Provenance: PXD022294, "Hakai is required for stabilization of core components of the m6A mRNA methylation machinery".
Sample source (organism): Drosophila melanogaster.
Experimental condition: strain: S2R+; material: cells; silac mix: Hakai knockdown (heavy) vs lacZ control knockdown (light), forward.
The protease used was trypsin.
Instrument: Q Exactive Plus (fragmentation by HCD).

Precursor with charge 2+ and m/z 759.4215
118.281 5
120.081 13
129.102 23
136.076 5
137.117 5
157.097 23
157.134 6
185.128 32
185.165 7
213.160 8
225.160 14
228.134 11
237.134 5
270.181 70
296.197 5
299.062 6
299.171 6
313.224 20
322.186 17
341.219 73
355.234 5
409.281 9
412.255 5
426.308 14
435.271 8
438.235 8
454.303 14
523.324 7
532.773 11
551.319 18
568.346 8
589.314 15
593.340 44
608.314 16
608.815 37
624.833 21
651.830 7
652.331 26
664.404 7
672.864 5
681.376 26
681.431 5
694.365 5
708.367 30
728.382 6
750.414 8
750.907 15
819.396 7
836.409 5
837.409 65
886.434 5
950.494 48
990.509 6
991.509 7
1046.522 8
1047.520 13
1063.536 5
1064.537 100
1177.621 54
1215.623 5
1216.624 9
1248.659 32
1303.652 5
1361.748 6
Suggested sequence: GVLALNLEDGTLHR[+10.0083]
Confidence in the match: near certain
Not ruled out: none found
Modifications: a heavy SILAC label on R14
Calculated mass: 1516.8237 Da
Share of listed intensity explained: 79%
Cleavages seen: 11 of 13
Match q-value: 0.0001
Protein: Succinate dehydrogenase [ubiquinone] flavoprotein subunit, mitochondrial (SdhA, Q94523)
Protein's organism: Drosophila melanogaster
Measured neutral mass: 1516.828 Da
Residues whose order the peaks leave open: G1-V2, G10-T11
Assigned peaks:
1064.537,y9
341.219,b4
270.181,b3
837.409,y7
1177.621,y10
950.494,y8
593.340,y5
185.128,y1
1248.659,y11
708.367,y6
681.376,y12 2+
157.097,b2
129.102,a2
624.833,y11 2+
313.224,a4
551.319,b6-NH3
322.186,y2
589.314,y10 2+
750.907,p-NH3 2+
426.308,a5
454.303,b5
1047.520,y9-NH3
228.134,int. LN
532.773,y9 2+
213.160,int. VL
435.271,y3
1046.522,y9-H2O
750.414,p-H2O 2+
568.346,b6
185.165,int. VL-CO
819.396,y7-H2O
664.404,b7-NH3
1361.748,y12
299.171,int. ALN
412.255,int. LALN
681.431,b7
672.864,y12-NH3 2+